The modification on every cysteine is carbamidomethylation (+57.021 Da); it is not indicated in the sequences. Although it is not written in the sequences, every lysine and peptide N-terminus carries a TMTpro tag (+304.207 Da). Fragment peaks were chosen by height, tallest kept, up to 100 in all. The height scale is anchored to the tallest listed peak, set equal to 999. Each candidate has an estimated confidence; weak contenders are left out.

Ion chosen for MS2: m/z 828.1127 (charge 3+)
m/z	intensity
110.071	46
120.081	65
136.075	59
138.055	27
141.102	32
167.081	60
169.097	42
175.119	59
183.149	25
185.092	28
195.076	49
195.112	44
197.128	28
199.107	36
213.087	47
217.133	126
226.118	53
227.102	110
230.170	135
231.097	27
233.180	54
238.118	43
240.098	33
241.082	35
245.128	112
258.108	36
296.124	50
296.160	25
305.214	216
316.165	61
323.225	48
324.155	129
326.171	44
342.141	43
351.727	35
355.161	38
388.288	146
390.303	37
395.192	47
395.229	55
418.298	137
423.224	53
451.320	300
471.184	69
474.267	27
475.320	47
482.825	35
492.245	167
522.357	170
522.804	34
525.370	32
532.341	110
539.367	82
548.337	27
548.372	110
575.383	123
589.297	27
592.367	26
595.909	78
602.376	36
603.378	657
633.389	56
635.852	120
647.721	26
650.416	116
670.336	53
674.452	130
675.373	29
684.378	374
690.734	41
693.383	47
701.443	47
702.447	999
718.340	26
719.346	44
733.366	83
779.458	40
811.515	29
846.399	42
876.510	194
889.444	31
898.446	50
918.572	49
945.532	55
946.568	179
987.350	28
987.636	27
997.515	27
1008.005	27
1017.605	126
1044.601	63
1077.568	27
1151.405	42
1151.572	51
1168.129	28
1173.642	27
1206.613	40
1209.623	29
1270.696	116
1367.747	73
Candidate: LGGAVPFAPPEVS(ph)PEQAK
Certainty: 0.99
Other contenders: none
Chemical formula: C98[13C]14H179N22[15N]4O34P | Calculated monoisotopic mass: 2481.3166 Da | Share of listed intensity explained: 68% | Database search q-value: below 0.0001 | From protein: Uncharacterized protein FLJ45252 (Q6ZSR9) | Location: 81-98 | Species: Homo sapiens | Observed mass: 2481.316 Da
What each peak is: 451.32 [y1] | 522.36 [y2] | 650.42 [y3] | 779.46 [y4] | 876.51 [y5] | 733.37 [y10(2+)] | 418.30 [b1] | 475.32 [b2] | 532.34 [b3] | 603.38 [b4] | 702.45 [b5] | 946.57 [b7] | 1017.61 [b8] | 633.39 [y3-NH3] | 945.53 [y6-H3PO4] | 1044.60 [y7-H3PO4] | 522.80 [y7-H3PO4(2+)] | 1173.64 [y8-H3PO4] | 1270.70 [y9-H3PO4] | 635.85 [y9-H3PO4(2+)] | 1367.75 [y10-H3PO4] | 684.38 [y10-H3PO4(2+)] | 390.30 [a1] | 575.38 [a4] | 674.45 [a5] | 918.57 [a7] | 141.10 [int AP-CO] | 169.10 [int AP] | 195.11 [int PP] | 197.13 [int VP] | 199.11 [int PE-CO] | 217.13 [int PF-CO] | 227.10 [int PE] | 240.10 [int EQ-H2O] | 245.13 [int PF] | 258.11 [int EQ] | 316.17 [int PFA] | 324.16 [int PPE] | 326.17 [int PEV] | 355.16 [int PEQ] | 395.19 [int APPE] | 423.22 [int PPEV] | 120.08 [immonium F] | 305.21 [whole tag]

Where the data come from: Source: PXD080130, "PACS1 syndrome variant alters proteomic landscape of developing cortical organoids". Origin (species): Homo sapiens. Experimental condition: material: cortical organoids. Digestion enzyme: trypsin. Acquisition: HCD on Orbitrap Fusion Lumos.